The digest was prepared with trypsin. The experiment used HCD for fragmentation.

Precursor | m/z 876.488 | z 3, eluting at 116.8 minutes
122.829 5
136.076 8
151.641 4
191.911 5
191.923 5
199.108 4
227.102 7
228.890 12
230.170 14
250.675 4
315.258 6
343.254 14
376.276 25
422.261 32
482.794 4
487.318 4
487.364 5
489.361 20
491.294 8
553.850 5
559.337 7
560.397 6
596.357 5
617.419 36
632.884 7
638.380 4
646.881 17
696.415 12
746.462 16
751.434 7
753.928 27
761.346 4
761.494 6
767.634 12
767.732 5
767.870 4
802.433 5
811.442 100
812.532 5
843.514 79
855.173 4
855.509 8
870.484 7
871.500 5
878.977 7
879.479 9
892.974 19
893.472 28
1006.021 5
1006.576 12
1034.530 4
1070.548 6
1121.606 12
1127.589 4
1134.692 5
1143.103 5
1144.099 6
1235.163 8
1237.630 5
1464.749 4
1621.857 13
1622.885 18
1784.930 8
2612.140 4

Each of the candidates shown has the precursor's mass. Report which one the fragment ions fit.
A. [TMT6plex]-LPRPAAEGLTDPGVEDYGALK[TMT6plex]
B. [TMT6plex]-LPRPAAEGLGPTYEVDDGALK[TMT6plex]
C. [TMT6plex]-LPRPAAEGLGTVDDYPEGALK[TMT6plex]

It's C: [TMT6plex]-LPRPAAEGLGTVDDYPEGALK[TMT6plex].

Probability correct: 0.99
Annotated peaks:
imm Y: 136.076
int(PE-CO): 199.108
int(PE): 227.102
intact tag: 230.170
a1: 315.258
b1: 343.254
y1: 376.276
y6++: 422.261
b7++: 482.794
y2: 489.361
b9-NH3++: 559.337
y3: 560.397
b10++: 596.357
y4: 617.419
b11++: 646.881
b12++: 696.415
y5: 746.462
b13++: 753.928
b14-H2O++: 802.433
b14++: 811.442
y6: 843.514
precursor-H2O+++: 870.484
b15++: 892.974
b15++ isotope: 893.472
b17++: 1006.021
y7: 1006.576
b18++: 1034.530
y8: 1121.606
b9: 1134.692
y20++: 1143.103
b15: 1784.930